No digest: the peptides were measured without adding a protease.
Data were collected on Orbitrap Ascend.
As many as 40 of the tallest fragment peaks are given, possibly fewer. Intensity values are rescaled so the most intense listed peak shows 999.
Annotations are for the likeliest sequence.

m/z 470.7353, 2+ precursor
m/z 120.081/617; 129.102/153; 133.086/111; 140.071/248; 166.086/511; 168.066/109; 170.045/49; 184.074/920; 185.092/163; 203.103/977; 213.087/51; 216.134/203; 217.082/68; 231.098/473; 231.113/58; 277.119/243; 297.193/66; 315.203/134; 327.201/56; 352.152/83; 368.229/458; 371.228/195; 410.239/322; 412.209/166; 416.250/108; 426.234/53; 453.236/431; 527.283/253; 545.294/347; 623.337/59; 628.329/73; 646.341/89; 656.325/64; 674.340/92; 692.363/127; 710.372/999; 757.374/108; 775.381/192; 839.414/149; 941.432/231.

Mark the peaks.
710.372 -> y6 | 203.103 -> a2 | 120.081 -> imm(F) | 166.086 -> y1 | 231.098 -> b2 | 545.294 -> b5 | 527.283 -> b5-H2O | 277.119 -> y2-H2O | 216.134 -> SK internal | 775.381 -> b7 | 839.414 -> y7 | 315.203 -> SKV internal | 692.363 -> y6-H2O | 757.374 -> b7-H2O | 416.250 -> SKVT internal | 646.341 -> b6 | 628.329 -> b6-H2O | 217.082 -> ES internal | 297.193 -> SKV-H2O internal | 623.337 -> y5 | 213.087 -> b2-H2O

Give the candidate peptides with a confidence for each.
TESKVTEF
Confidence: 99%